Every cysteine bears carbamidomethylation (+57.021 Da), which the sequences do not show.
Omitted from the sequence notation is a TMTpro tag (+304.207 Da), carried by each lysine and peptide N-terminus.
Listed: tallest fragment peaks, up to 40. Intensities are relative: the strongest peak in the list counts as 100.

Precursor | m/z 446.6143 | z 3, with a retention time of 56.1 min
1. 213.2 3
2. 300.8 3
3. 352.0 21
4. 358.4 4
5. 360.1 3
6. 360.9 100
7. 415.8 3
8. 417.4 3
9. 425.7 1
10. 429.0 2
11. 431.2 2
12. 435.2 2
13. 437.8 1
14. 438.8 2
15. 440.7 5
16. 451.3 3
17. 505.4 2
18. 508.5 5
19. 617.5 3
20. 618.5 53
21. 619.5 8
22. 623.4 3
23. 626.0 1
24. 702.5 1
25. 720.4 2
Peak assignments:
  451.3 y1 +K
  508.5 y2 +G
  623.4 y3 +D
  360.9 y4^2 +P
  417.4 y5^2 +L
  618.5 b3 +VTL
  358.4 b4^2 +P
  415.8 b5^2 +D
  352.0 y4-H2O^2
  440.7 parent-H2O^3
  619.5 b3 M+1
Likeliest peptide: VTLPDGK
Est. probability: 95%
Chemical formula: C48[13C]14H106N10[15N]4O17
Mass error: -0.1 ppm
Share of listed intensity explained: 88%
Bond coverage: 5 of 6
Organism: Homo sapiens
Order taken from the database: V1-T2

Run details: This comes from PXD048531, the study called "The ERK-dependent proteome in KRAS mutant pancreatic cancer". The sample was sourced from Homo sapiens. The sample: material: cultured cells; health: pancreatic ductal adenocarcinoma (KRAS mutant); extract: total peptides (global proteome); multiplexed conditions: SCH772984 1 uM vs vehicle (DMSO), 1 h and 24 h; fraction: 8. The enzyme used for digestion was trypsin. Acquisition: CID on Orbitrap Fusion Lumos. The fragment scans are low resolution (about ±0.5 m/z).